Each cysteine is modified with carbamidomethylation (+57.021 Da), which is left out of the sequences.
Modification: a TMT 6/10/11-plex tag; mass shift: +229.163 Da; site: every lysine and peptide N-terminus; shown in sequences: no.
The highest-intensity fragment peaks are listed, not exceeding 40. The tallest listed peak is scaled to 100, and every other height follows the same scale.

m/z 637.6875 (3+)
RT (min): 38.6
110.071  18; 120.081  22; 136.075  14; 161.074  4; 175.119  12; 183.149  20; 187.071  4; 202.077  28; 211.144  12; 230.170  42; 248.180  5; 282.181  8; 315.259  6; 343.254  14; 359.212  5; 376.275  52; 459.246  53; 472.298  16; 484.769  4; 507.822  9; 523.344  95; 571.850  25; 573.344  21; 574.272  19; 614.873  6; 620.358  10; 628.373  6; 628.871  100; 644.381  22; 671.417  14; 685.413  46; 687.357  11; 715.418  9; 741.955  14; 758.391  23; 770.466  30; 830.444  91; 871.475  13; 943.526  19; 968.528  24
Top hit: ETLAADLPLAIDHFR
Posterior probability: 0.65
Could also be: ETLAADIPLAIDHFR (prob. 0.35)
I/L variants: identical fragment masses.
Peak labels, assuming the first: 110.07 imm. H, 120.08 imm. F, 175.12 y1, 230.17 tag ion, 282.18 internal PLA, 359.21 b1, 459.25 y3, 484.77 y8++, 573.34 b3, 574.27 y4, 644.38 b4, 687.36 y5, 715.42 b5, 758.39 y6, 830.44 b6, 871.48 y7, 943.53 b7, 968.53 y8

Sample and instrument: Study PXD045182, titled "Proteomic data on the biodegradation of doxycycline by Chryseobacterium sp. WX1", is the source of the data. The material is from Chryseobacterium sp. P567. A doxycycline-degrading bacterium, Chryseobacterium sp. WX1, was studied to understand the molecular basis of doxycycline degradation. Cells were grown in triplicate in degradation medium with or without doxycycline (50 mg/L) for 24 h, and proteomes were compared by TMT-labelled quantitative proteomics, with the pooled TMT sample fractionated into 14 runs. Conditions of this sample: strain: WX1; material: cells; time: 24 h; medium: doxycycline degradation medium. Proteins were digested with trypsin. Mass spectrometer: Orbitrap Exploris 480. Fragmentation method: HCD.